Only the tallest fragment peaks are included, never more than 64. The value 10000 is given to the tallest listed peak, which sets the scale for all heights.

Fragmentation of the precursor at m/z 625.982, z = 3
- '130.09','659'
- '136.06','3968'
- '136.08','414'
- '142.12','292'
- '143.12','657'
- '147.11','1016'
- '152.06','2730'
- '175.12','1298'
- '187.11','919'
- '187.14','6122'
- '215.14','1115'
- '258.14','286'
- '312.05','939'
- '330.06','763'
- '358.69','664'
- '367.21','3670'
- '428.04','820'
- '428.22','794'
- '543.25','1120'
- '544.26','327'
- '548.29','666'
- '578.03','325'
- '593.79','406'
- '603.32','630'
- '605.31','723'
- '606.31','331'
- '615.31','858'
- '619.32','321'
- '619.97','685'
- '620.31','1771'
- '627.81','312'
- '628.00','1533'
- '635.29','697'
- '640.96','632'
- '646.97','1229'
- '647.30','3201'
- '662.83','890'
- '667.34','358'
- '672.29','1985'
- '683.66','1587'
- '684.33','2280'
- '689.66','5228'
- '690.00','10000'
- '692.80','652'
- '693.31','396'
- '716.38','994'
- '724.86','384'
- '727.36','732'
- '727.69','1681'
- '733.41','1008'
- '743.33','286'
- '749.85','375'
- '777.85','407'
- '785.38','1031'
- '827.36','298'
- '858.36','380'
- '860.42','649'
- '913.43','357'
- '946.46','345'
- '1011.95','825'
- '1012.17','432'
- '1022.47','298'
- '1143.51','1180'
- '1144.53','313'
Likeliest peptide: RVGDDELQTEPAAYRR
Estimated confidence: very high, 99%
Modified residues: none
Share of listed intensity explained: 29%
Bonds covered: 8 of 15
Source protein: alpha-L-rhamnosidase (CCNA_01029, A0A0H3C8G4)
Location: 340-355
Stretches of unproven order: V2-D4, T9-E10, P11-R15
Fragment ions:
mz,ion
136.08,Y immonium
175.12,y1
358.69,y6-NH3^2
367.21,y6^2
428.22,b4
543.25,b5
548.29,y4-NH3
619.32,y5-NH3
619.97,p-H2O^3
620.31,p-NH3^3
647.30,b12-H2O^2
667.34,y11^2
672.29,b6
716.38,y6-NH3
724.86,y12^2
733.41,y6
785.38,b7
860.42,y15^2
913.43,b8
946.46,y8-NH3
1143.51,b10

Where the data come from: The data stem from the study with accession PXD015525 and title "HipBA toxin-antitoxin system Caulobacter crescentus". Source species: Caulobacter vibrioides NA1000. Recorded for this sample: strain: NA1000; material: cells; genotype: wild type; time: exponential phase; medium: PYE; extract: SCX fraction, IMAC phosphopeptide enrichment. The protease here was trypsin. MS2 spectra: HCD, acquired on Q Exactive.